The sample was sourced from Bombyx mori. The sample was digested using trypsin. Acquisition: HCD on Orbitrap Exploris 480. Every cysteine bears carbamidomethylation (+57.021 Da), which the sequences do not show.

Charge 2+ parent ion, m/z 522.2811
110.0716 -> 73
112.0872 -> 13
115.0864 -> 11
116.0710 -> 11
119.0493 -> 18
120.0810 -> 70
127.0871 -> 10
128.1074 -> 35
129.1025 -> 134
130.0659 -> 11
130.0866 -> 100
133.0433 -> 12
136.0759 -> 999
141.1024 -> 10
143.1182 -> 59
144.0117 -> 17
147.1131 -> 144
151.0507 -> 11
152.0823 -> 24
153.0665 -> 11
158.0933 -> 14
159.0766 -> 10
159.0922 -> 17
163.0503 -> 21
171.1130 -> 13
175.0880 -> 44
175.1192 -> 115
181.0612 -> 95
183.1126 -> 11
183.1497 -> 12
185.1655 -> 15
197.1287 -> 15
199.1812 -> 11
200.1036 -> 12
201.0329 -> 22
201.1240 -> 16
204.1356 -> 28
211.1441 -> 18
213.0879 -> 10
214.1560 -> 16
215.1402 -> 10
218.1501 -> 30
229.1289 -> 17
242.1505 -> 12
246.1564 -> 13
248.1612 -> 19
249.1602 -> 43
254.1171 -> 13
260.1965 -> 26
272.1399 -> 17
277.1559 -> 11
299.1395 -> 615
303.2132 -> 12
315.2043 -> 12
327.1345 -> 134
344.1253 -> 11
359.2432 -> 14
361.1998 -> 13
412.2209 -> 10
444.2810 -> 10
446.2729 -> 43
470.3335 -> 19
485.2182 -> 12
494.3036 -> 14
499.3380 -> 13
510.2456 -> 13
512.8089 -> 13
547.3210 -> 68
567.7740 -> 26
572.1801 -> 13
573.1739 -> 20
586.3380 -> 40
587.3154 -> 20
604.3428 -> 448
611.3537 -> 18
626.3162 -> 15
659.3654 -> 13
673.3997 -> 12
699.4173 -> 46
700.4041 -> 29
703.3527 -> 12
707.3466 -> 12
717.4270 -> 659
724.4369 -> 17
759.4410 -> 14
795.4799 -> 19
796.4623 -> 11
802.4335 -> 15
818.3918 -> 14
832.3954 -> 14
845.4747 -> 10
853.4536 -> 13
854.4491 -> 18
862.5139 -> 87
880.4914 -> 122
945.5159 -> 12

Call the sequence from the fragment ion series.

Converting the precursor at m/z 522.2811 (2+) to neutral mass gives 1042.548 Da.

y series, read from the C-terminus, starting from water plus a proton (19.018):
y1 175.1192: +156.1014 = R
y2 246.1564: +71.0372 = A
y3 359.2432: +113.0868 = L/I
y4 446.2729: +87.0297 = S
y5 547.3210: +101.0481 = T
y6 604.3428: +57.0218 = G
y7 717.4270: +113.0842 = L/I
y8 880.4914: +163.0644 = Y
Remainder from the last y ion to MH+: 163.06 = Y

It matches YYLGTSLAR, which is 1042.545 Da by calculation. The masses do not tell L from I, so that choice is not read from the ladders.

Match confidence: confident
Fragment matches: 112.09 -> imm R-NH3, 136.08 -> imm Y, 143.12 -> int. LG-CO, 158.09 -> y1-NH3, 159.08 -> int. GT, 171.11 -> int. LG, 175.12 -> y1, 183.11 -> int. SL-H2O, 201.12 -> int. SL, 229.13 -> y2-NH3, 246.16 -> y2, 249.16 -> int. YL-CO, 277.16 -> int. YL, 299.14 -> a2, 327.13 -> b2, 359.24 -> y3, 412.22 -> a3, 446.27 -> y4, 547.32 -> y5, 586.34 -> y6-H2O, 587.32 -> y6-NH3, 604.34 -> y6, 699.42 -> y7-H2O, 700.40 -> y7-NH3, 717.43 -> y7, 880.49 -> y8